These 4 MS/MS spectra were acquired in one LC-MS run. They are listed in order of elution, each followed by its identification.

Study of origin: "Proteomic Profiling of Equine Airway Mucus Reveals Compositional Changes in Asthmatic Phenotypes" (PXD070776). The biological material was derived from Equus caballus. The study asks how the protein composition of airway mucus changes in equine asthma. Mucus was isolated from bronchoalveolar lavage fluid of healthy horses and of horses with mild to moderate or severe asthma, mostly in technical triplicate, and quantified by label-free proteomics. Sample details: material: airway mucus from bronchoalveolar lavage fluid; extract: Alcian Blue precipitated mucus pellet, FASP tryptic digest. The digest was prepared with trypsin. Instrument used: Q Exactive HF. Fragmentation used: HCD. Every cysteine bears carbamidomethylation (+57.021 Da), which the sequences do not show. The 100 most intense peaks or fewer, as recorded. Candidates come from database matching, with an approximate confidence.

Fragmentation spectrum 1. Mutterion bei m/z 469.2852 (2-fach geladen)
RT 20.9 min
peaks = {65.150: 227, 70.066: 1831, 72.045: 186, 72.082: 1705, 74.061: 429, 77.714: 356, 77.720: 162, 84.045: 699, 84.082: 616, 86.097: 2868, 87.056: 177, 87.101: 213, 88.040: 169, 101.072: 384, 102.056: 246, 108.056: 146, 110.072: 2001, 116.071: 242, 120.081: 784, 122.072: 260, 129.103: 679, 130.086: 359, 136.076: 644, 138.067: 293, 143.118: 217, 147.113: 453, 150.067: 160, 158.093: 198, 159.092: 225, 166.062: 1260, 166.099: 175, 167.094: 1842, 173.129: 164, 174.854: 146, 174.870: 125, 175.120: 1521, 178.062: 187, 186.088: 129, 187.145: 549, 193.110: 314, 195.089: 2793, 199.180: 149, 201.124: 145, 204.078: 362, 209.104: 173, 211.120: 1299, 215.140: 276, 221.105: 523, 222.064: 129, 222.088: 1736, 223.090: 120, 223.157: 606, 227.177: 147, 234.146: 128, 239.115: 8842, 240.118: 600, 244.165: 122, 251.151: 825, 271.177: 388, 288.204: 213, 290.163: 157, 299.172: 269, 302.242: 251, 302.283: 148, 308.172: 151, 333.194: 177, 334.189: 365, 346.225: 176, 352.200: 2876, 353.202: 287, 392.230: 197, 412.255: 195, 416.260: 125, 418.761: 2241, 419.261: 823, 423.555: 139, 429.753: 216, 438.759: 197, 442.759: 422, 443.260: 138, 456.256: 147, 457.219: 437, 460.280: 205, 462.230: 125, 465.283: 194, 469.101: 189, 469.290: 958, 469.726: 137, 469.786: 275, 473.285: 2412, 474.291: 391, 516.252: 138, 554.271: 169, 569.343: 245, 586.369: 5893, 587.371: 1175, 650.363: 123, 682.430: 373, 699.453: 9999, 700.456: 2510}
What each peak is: 175.120 is y1 +R, 288.204 is y2 +L, 416.260 is y3 +Q, 473.285 is y4 +G, 586.369 is y5 +L, 699.453 is y6 +L, 418.761 is y7²⁺ +H, 239.115 is b2 +TH, 352.200 is b3 +L, 465.283 is b4 +L, 650.363 is b6 +GQ, 158.093 is y1-NH3, 271.177 is y2-NH3, 456.256 is y4-NH3, 569.343 is y5-NH3, 682.430 is y6-NH3, 221.105 is b2-H2O, 334.189 is b3-H2O, 74.061 is a1, 211.120 is a2, 460.280 is precursor-H2O²⁺, 186.088 is internal GQ, 199.180 is internal LL-CO, 223.157 is internal HL-CO, 227.177 is internal LL, 251.151 is internal HL, 299.172 is internal LGQ, 412.255 is internal LLGQ, 84.045 is imm Q-NH3, 86.097 is imm L/I, 101.072 is imm Q, 110.072 is imm H, 87.101 is imm L/I+i, 240.118 is b2+i, 353.202 is b3+i, 419.261 is y7²⁺+i, 474.291 is y4+i, 587.371 is y5+i, 700.456 is y6+i
Proposed sequence: THLLGQLR, near certain
Explained intensity: 67%
Backbone bonds with an ion: 7 of 7
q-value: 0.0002

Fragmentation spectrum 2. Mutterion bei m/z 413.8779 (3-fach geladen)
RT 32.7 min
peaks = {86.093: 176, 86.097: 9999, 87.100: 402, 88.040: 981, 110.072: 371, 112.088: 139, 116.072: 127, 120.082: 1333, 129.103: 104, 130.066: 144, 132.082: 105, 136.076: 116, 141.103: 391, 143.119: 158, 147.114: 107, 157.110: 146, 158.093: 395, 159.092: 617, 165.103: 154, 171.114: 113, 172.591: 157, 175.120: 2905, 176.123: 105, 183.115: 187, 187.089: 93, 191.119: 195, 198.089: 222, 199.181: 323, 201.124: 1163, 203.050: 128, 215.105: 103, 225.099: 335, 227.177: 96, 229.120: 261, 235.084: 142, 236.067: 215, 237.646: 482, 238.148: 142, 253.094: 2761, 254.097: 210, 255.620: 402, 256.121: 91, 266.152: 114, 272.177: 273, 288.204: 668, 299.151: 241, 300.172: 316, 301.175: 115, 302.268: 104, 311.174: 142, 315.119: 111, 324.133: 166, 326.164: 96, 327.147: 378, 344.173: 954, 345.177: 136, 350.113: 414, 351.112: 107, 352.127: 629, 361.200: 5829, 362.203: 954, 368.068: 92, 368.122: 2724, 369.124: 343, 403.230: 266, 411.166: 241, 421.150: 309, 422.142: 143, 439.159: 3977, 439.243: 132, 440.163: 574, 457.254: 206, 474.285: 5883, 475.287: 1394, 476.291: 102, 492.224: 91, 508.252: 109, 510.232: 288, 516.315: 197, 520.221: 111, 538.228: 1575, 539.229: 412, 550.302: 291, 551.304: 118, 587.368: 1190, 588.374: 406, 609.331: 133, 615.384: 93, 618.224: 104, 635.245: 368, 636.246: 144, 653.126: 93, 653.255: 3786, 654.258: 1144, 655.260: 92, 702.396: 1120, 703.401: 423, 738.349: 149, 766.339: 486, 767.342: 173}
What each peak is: 175.120 is y1 +R, 361.200 is y2 +W, 474.285 is y3 +L, 237.646 is y3²⁺, 587.368 is y4 +I, 702.396 is y5 +D, 253.094 is b2 +DH, 368.122 is b3 +D, 439.159 is b4 +A, 538.228 is b5 +V, 653.255 is b6 +D, 766.339 is b7 +I, 157.110 is y1-H2O, 158.093 is y1-NH3, 344.173 is y2-NH3, 172.591 is y2-NH3²⁺, 457.254 is y3-NH3, 235.084 is b2-H2O, 350.113 is b3-H2O, 421.150 is b4-H2O, 520.221 is b5-H2O, 635.245 is b6-H2O, 88.040 is a1, 225.099 is a2, 411.166 is a4, 510.232 is a5, 738.349 is a7, 143.119 is internal AV-CO, 171.114 is internal AV, 199.181 is internal IL-CO, 201.124 is internal DI-CO, 215.105 is internal VD, 227.177 is internal IL, 229.120 is internal DI, 272.177 is internal LW-CO, 300.172 is internal LW, 324.133 is internal HDA, 86.097 is imm L/I, 110.072 is imm H, 112.088 is imm R-NH3, 159.092 is imm W, 87.100 is imm L/I+i, 176.123 is y1+i, 238.148 is y3²⁺+i, 254.097 is b2+i, 301.175 is internal LW+i, 345.177 is y2-NH3+i, 362.203 is y2+i, 369.124 is b3+i, 440.163 is b4+i, 475.287 is y3+i, 476.291 is y3+2i, 539.229 is b5+i, 588.374 is y4+i, 636.246 is b6-H2O+i, 654.258 is b6+i, 655.260 is b6+2i, 703.401 is y5+i, 767.342 is b7+i
Proposed sequence: DHDAVDILWR, near certain
Explained intensity: 87%
Backbone bonds with an ion: 8 of 9
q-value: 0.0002

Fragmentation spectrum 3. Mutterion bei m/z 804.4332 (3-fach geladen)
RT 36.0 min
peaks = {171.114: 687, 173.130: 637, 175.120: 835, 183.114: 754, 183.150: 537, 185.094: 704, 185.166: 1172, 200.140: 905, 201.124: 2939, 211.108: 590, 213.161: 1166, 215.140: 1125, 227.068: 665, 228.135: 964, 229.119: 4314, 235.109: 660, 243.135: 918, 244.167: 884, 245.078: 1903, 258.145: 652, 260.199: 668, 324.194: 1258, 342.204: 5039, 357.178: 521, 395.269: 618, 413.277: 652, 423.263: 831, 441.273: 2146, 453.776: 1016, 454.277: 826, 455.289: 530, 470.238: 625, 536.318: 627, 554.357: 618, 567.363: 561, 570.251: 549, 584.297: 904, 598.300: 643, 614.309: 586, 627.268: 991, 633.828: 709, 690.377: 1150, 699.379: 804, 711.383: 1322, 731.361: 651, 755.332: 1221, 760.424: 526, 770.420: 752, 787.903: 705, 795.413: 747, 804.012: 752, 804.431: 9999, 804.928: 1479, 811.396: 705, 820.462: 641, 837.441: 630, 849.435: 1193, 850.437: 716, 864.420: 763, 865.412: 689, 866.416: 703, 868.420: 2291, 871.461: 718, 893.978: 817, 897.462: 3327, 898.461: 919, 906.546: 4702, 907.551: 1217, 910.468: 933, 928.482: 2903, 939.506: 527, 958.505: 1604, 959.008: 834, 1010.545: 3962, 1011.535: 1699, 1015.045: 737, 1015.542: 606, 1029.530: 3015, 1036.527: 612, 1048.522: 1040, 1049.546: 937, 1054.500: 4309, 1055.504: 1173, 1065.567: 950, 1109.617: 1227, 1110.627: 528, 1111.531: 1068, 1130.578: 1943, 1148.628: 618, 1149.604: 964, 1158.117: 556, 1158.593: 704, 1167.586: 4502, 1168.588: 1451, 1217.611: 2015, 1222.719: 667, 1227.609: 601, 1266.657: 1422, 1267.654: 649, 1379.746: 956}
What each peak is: 567.363 is y5, 906.546 is y8 +PLE, 453.776 is y8²⁺, 1149.604 is y21²⁺, 243.135 is b2 +IE, 811.396 is b8, 910.468 is b9 +V, 1011.535 is b10 +T, 1158.593 is b11 +F, 1227.609 is b12-H2O, 614.309 is b12-H2O²⁺, 849.435 is b16-H2O²⁺, 215.140 is a2, 804.431 is precursor³⁺, 454.277 is y8²⁺+i, 907.551 is y8+i
Proposed sequence: IEGSSSHLVTFSM[Oxidation]LPLEIGLHK, very likely
Explained intensity: 21%
Backbone bonds with an ion: 8 of 21
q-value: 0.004
Probably co-isolated: EDFSTTGTAYFEIK [z=2] - 245.078 is b2, 260.199 is y2, 699.379 is y5, 871.461 is y7, 928.482 is y8, 1029.530 is y9, 1130.578 is y10, 1217.611 is y11

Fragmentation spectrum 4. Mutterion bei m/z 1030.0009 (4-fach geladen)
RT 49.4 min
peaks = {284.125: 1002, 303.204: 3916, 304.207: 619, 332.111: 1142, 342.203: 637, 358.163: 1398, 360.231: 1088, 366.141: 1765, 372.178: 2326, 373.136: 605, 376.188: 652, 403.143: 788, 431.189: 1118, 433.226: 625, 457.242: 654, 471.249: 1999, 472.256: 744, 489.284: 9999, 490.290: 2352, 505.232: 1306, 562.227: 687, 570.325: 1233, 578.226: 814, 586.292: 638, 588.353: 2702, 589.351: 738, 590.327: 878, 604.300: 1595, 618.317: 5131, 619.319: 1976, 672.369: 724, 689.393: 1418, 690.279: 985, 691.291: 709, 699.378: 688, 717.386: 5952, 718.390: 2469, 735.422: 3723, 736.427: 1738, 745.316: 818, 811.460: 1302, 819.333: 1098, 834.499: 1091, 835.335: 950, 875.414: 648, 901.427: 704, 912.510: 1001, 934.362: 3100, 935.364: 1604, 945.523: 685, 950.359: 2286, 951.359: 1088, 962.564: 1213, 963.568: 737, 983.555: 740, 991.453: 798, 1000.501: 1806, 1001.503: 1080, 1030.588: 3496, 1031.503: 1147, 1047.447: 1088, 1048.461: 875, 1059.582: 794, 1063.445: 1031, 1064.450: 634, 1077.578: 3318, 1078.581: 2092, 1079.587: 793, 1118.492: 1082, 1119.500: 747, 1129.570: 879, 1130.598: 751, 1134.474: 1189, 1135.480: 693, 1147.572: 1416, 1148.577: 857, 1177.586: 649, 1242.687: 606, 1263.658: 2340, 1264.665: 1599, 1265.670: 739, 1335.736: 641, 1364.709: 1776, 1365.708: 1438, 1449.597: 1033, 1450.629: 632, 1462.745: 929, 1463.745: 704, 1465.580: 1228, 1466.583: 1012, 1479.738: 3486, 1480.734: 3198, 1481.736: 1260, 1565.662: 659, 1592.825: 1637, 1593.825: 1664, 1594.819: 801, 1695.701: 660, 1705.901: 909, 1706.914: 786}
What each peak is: 303.204 is y3 +VGK, 489.284 is y4 +W, 588.353 is y5 +V, 735.422 is y6 +F, 834.499 is y7 +V, 1077.578 is y9 +DQ, 1263.658 is y10 +W, 1364.709 is y11 +T, 1479.738 is y12 +D, 1592.825 is y13 +L, 1705.901 is y14 +L, 1177.586 is y20²⁺, 360.231 is b3 +FVI, 618.317 is b5 +EE, 717.386 is b6 +V, 1000.501 is b9 +PGE, 1147.572 is b10 +F, 945.523 is y8-NH3, 699.378 is b6-H2O, 1129.570 is b10-H2O, 689.393 is a6, 284.125 is internal PGE, 332.111 is internal TDD, 342.203 is internal VIE, 358.163 is internal EEV, 372.178 is internal IEE, 373.136 is internal QED, 433.226 is internal FVW, 471.249 is internal VIEE, 304.207 is y3+i, 472.256 is internal VIEE+i, 490.290 is y4+i, 589.351 is y5+i, 619.319 is b5+i, 718.390 is b6+i, 736.427 is y6+i, 1001.503 is b9+i, 1078.581 is y9+i, 1079.587 is y9+2i, 1148.577 is b10+i, 1264.665 is y10+i, 1265.670 is y10+2i, 1365.708 is y11+i, 1480.734 is y12+i, 1481.736 is y12+2i, 1593.825 is y13+i, 1594.819 is y13+2i, 1706.914 is y14+i
Proposed sequence: FVIEEVPGEFMQEDLATDDVM[Oxidation]LLDTWDQVFVWVGK, very likely; else FVIEEVPGEFM[Oxidation]QEDLATDDVMLLDTWDQVFVWVGK, long shot
The peaks do not settle the modification site.
Explained intensity: 63%
Backbone bonds with an ion: 17 of 34
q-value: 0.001